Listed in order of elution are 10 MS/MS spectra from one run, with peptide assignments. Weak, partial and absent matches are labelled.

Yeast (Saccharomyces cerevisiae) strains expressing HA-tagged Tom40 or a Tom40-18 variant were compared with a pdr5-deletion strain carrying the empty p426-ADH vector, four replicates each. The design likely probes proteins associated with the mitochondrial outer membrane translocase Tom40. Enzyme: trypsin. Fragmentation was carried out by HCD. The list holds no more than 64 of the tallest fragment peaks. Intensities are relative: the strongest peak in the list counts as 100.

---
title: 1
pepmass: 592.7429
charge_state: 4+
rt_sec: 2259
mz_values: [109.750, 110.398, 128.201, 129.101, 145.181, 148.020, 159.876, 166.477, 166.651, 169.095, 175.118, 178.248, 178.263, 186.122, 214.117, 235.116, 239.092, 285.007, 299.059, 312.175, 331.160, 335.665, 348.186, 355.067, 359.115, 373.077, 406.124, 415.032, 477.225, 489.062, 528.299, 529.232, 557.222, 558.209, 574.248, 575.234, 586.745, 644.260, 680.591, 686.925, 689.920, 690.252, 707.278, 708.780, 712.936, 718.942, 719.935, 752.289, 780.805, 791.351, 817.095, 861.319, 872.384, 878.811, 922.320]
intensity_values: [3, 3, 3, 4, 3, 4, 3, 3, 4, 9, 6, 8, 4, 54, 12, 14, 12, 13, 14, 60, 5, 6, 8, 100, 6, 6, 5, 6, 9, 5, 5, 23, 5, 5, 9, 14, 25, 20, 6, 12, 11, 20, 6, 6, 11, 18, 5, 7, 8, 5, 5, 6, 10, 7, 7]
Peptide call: NVPHGC[+71.0371]EGSEDN[+0.9840]GQSDDKDHR
Conf.: fairly confident
Also possible: -
Peaks accounted for: 175.12 -> y1 +R, 312.18 -> y2 +H, 335.67 -> y5++ +DKD, 872.38 -> y7 +SD, 529.23 -> y9++ +GQ, 586.75 -> y10++ +N[+0.9840], 644.26 -> y11++ +D, 708.78 -> y12++ +E, 752.29 -> y13++ +S, 780.81 -> y14++ +G, 718.94 -> y19+++, 214.12 -> b2 +NV, 186.12 -> a2

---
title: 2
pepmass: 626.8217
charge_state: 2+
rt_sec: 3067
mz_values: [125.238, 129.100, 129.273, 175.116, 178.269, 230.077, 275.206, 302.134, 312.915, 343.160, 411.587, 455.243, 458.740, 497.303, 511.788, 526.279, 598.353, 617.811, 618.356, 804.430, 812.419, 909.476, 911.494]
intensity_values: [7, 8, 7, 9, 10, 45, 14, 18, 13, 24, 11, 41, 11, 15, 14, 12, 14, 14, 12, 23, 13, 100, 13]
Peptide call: NDLPGPEEKPR at M+1
Conf.: fairly confident
Also possible: -
Monoisotopic mass: 1250.6255 Da
Peaks accounted for: 175.12 -> y1 +R, 812.42 -> y7, 909.48 -> y8 +P, 455.24 -> y8++, 511.79 -> y9++ +L, 230.08 -> b2 +ND, 343.16 -> b3 +L, 617.81 -> precursor-NH3++

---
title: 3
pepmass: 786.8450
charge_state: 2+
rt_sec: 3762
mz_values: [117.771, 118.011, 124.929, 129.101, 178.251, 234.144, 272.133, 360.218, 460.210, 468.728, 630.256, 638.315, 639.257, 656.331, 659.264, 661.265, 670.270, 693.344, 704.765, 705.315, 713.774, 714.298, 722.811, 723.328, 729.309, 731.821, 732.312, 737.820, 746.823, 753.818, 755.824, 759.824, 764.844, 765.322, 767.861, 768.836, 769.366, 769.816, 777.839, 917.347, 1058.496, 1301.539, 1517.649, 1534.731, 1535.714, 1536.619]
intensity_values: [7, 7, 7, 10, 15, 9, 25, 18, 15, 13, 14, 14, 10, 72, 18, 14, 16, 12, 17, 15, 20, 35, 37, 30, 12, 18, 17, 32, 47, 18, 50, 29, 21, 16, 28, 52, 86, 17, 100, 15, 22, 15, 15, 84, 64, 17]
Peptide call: RDGVLDSVTDQDSK + a calcium ion in place of two protons (+37.947 Da) (site open)
Conf.: doubtful
Also possible: -
Peaks accounted for: 234.14 -> y2 +SK, 917.35 -> y8, 1301.54 -> y12, 272.13 -> b2 +RD, 656.33 -> b6, 1058.50 -> b10, 670.27 -> b12++ +QD[Cation:Ca], 713.77 -> b13++ +S, 129.10 -> y1-H2O, 638.32 -> b6-H2O, 661.27 -> b12-H2O++, 777.84 -> precursor-H2O++

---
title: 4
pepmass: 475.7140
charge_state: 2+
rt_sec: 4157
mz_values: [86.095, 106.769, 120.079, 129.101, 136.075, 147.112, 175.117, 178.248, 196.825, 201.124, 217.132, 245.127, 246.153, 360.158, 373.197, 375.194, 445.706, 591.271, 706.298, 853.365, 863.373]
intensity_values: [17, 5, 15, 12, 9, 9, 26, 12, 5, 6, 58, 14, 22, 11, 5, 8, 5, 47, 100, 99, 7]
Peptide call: PFDSEEAR
Conf.: confident
Also possible: -
Monoisotopic mass: 949.4141 Da
Peaks accounted for: 175.12 -> y1 +R, 246.15 -> y2 +A, 375.19 -> y3 +E, 591.27 -> y5 +SE, 706.30 -> y6 +D, 853.37 -> y7 +F, 245.13 -> b2 +PF, 360.16 -> b3 +D, 217.13 -> a2, 120.08 -> Imm-F

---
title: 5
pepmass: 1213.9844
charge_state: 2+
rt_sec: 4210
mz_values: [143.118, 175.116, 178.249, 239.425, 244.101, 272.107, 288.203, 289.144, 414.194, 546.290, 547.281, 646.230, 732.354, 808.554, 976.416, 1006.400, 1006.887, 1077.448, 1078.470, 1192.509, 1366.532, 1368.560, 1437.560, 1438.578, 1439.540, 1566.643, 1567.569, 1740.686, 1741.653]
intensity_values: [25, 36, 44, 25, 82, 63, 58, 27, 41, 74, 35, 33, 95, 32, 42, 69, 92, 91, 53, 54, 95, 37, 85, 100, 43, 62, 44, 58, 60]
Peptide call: AVQDPC[+71.0371]C[+71.0371]EAC[+71.0371]DTEDADEELR at M+2
Conf.: fairly confident
Also possible: -
Peaks accounted for: 175.12 -> y1 +R, 288.20 -> y2 +L, 546.29 -> y4 +EE, 732.35 -> y6 +AD, 976.42 -> y8 +ED, 1192.51 -> y10 +DT, 1366.53 -> y11 +C[+71.0371], 1437.56 -> y12 +A, 1566.64 -> y13 +E, 1740.69 -> y14 +C[+71.0371], 1006.40 -> y16++ +PC[+71.0371], 414.19 -> b4, 143.12 -> a2, 272.11 -> internal PC[+71.0371], 646.23 -> internal PC[+71.0371]C[+71.0371]EA

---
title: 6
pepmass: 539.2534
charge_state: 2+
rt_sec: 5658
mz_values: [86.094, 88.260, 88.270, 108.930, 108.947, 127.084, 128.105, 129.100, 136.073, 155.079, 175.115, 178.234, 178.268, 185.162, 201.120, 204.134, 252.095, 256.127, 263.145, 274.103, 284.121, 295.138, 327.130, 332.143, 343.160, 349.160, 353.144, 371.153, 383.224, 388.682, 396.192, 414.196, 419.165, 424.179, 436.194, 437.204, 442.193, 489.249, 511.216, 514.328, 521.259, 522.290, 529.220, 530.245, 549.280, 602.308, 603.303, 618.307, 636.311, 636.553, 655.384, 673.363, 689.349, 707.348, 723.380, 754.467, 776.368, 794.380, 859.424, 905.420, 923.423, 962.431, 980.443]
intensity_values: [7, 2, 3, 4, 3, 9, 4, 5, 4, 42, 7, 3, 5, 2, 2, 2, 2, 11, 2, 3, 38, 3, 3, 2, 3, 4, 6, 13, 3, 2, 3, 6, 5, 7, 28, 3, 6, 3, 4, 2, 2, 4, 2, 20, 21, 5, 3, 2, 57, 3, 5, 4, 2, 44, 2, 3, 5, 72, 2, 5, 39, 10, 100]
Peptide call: PGESASISC[+71.0371]R
Conf.: fairly confident
Also possible: -
Peaks accounted for: 349.16 -> y2 +C[+71.0371]R, 436.19 -> y3 +S, 549.28 -> y4 +I, 636.31 -> y5 +S, 707.35 -> y6 +A, 794.38 -> y7 +S, 923.42 -> y8 +E, 980.44 -> y9 +G, 155.08 -> b2 +PG, 284.12 -> b3 +E, 371.15 -> b4 +S, 442.19 -> b5 +A, 529.22 -> b6 +S, 332.14 -> y2-NH3, 419.17 -> y3-NH3, 618.31 -> y5-H2O, 689.35 -> y6-H2O, 776.37 -> y7-H2O, 388.68 -> y7-H2O++, 905.42 -> y8-H2O, 962.43 -> y9-H2O, 353.14 -> b4-H2O, 424.18 -> b5-H2O, 511.22 -> b6-H2O, 127.08 -> a2, 256.13 -> a3, 343.16 -> a4, 414.20 -> a5, 530.25 -> precursor-H2O++, 274.10 -> internal GES, 86.09 -> Imm-L/I

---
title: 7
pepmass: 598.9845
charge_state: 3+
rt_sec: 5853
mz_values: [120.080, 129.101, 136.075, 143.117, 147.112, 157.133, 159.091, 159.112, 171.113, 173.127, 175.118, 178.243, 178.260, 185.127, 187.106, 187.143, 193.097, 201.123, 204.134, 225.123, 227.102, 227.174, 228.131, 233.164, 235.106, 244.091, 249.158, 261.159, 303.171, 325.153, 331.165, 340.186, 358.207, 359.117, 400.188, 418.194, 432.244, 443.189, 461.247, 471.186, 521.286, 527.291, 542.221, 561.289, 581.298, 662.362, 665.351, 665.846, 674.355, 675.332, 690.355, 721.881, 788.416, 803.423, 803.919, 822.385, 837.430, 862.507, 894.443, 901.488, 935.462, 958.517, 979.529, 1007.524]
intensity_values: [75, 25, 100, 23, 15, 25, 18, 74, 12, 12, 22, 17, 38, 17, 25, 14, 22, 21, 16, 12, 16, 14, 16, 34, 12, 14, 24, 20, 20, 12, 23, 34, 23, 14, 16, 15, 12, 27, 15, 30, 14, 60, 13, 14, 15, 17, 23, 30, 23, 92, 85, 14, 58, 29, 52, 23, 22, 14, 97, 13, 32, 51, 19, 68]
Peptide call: [Acetyl]-RVTQYFGLLNEDLGK
Conf.: leaning
Also possible: -
Peaks accounted for: 147.11 -> y1 +K, 204.13 -> y2 +G, 159.11 -> y3++ +L, 432.24 -> y4 +D, 561.29 -> y5 +E, 675.33 -> y6 +N, 788.42 -> y7 +L, 901.49 -> y8 +L, 958.52 -> y9 +G, 527.29 -> b4, 690.36 -> b5 +Y, 837.43 -> b6 +F, 894.44 -> b7 +G, 1007.52 -> b8 +L, 129.10 -> y1-H2O, 187.11 -> y2-NH3, 662.36 -> a5, 979.53 -> a8, 143.12 -> internal GL-CO, 171.11 -> internal GL, 173.13 -> internal VT-CO, 201.12 -> internal VT, 227.17 -> internal LL, 228.13 -> internal LN, 244.09 -> internal NE, 359.12 -> internal NED, 120.08 -> Imm-F, 136.08 -> Imm-Y

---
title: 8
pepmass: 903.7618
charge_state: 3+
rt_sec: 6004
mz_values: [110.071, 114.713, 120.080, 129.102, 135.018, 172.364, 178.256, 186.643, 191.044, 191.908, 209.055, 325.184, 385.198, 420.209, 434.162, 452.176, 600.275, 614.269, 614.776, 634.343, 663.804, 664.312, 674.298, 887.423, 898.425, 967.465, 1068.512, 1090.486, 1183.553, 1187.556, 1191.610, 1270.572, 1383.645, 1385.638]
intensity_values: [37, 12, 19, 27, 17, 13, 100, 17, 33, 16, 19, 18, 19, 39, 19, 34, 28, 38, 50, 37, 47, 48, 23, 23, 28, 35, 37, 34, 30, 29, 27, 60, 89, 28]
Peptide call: EGKDTYVQFHVLSDTGFETLTGDK, carrying a sodium ion in place of a proton (+21.982 Da) at an undetermined site
Conf.: tentative
Also possible: -
Peaks accounted for: 420.21 -> y4, 634.34 -> y6 +TL, 967.47 -> y9 +GFE, 1068.51 -> y10 +T, 1183.55 -> y11 +D, 1270.57 -> y12 +S, 1383.65 -> y13 +L, 209.06 -> b2 +E[Cation:Na]G, 452.18 -> b4 +KD, 1090.49 -> b9, 614.27 -> b10++ +H, 663.80 -> b11++ +V, 129.10 -> y1-H2O, 191.04 -> b2-H2O, 434.16 -> b4-H2O, 1187.56 -> b21-NH3++, 110.07 -> Imm-H, 120.08 -> Imm-F, 614.78 -> b10++ iso1

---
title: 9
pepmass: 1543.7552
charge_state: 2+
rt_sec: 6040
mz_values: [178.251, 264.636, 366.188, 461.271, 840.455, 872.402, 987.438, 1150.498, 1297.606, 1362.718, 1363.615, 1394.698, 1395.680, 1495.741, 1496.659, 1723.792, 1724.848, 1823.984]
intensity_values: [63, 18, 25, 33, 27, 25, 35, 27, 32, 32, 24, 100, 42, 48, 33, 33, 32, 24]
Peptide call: DVDWDKLDYLVIDTPPGTSDEHISINK at M+1
Conf.: fairly confident
Also possible: -
Monoisotopic mass: 3084.4928 Da
Peaks accounted for: 461.27 -> y4, 840.46 -> y7 +EHI, 1394.70 -> y13, 1495.74 -> y14 +T, 872.40 -> b7, 987.44 -> b8 +D, 1150.50 -> b9 +Y

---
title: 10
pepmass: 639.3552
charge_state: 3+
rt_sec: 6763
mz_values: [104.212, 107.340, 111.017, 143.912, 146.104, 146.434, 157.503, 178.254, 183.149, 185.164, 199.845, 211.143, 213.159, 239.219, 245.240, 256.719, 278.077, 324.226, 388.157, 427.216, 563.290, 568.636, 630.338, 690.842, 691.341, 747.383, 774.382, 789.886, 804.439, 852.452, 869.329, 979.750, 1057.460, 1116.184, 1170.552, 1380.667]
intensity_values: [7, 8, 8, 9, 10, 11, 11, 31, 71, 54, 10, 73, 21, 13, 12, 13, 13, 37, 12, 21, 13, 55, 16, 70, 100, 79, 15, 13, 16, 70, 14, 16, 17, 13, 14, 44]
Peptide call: VLPILPLIDDLASWNSK with a sodium ion in place of a proton (+21.982 Da) (unlocalised)
Conf.: tentative
Also possible: -
Peaks accounted for: 1057.46 -> y9, 1170.55 -> y10 +I, 1380.67 -> y12 +PL, 690.84 -> y12++, 747.38 -> y13++ +L, 852.45 -> y15++ +PI, 568.64 -> y15+++, 213.16 -> b2 +VL, 185.16 -> a2, 324.23 -> internal LPI, 691.34 -> y12++ iso1